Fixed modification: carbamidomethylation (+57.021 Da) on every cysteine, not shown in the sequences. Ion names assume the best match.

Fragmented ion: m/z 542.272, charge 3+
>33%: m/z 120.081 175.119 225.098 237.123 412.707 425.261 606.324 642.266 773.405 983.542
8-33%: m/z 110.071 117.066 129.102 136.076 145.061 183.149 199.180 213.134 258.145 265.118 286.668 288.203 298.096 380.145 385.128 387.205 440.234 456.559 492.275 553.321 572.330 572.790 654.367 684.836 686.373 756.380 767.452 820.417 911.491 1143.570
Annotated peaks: 110.071 [immonium H]; 117.066 [a2]; 120.081 [immonium F]; 145.061 [b2]; 175.119 [y1]; 213.134 [y3++]; 225.098 [internal-SH]; 258.145 [b3]; 286.668 [y4++]; 288.203 [y2]; 298.096 [internal-HC]; 385.128 [internal-SHC]; 387.205 [y6++]; 425.261 [y3]; 456.559 [y11+++]; 492.275 [y8++]; 572.330 [y4]; 642.266 [b6]; 686.373 [y5]; 756.380 [y6-NH3]; 773.405 [y6]; 983.542 [y8]; 1143.570 [y9]
Putative peptide: SGISHCPISNFHLR (prob. 0.99)
Chemical formula: C70H109N23O20S
Monoisotopic mass: 1623.7940 Da
Bond coverage: 10 of 13
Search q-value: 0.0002
Measured neutral mass: 1623.794 Da
Residues whose order the peaks leave open: S1-G2, S4-H5, P7-I8

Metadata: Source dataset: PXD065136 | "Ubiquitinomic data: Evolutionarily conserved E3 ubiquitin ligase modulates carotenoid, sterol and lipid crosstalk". Organism of origin: Phaffia rhodozyma. Recorded for this sample: strain: CBS 6938; material: cells; time: 12 h culture; extract: K-ε-GG ubiquitin remnant peptide enrichment. The protein sample was treated with trypsin for digestion. Recorded with HCD fragmentation (instrument: Q Exactive HF-X).